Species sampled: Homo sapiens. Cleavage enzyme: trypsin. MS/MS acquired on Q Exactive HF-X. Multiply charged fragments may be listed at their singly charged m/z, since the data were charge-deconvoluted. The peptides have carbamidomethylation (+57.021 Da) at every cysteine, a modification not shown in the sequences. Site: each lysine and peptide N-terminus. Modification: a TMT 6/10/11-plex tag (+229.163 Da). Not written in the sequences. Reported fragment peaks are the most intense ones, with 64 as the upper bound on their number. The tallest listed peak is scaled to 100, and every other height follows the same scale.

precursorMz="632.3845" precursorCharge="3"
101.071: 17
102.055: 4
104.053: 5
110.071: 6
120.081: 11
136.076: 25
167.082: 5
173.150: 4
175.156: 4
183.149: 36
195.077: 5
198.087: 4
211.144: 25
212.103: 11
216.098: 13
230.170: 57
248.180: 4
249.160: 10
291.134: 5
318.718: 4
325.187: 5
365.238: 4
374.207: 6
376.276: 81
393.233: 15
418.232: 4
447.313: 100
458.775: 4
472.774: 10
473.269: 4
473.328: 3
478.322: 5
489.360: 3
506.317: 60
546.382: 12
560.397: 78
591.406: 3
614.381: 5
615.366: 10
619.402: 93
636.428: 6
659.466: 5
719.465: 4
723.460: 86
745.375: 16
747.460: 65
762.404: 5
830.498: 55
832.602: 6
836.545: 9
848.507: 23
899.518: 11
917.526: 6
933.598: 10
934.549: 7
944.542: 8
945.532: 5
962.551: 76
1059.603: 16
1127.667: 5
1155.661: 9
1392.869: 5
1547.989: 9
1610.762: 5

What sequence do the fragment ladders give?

The neutral mass of the precursor (m/z 632.3845, 3+) is 1894.132 Da.

Series: y; read from: C-terminus; start: water plus a proton (19.018):
y1 376.276: +357.258 = K(+229.16)
y2 447.313: +71.037 = A
y3 560.397: +113.084 = L/I
y4 723.460: +163.063 = Y
y5 836.545: +113.085 = L/I
y6 933.598: +97.053 = P
MH+ minus the last y ion: 961.54 = a gap (residues unknown)

b series from the N-terminal end, starting value H+ (1.007):
b1 393.233: +392.226 = Y with the terminal +229.16
b2 506.317: +113.084 = L/I
b3 619.402: +113.085 = L/I
b4 747.460: +128.058 = Q
b5 848.507: +101.047 = T
b6 962.551: +114.044 = N
b7 1059.603: +97.052 = P

Assigned peptide YLLQTNPLYLAK, theoretical mass 1894.133 Da. The steps do not tell L from I, so the letters chosen there are not shown by the ladders.

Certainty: 0.99
Peak labels: y2 (447.313), b3 (619.402), y4 (723.460), y1 (376.276), y3 (560.397), b6 (962.551), b4 (747.460), b2 (506.317), tag ion (230.170), b5-18 (830.498), PL-28 internal (183.149), imm. Y (136.076), PL internal (211.144), b5 (848.507), imm. Q (101.071), b7 (1059.603), b1 (393.233), TN internal (216.098), NP internal (212.103), y6 (933.598), b8-17 (1155.661), y5 (836.545), b6-18 (944.542), PLY internal (374.207), b6-17 (945.532), NPL internal (325.187), a2 (478.322), TN-18 internal (198.087), a1 (365.238), a4 (719.465), a3 (591.406)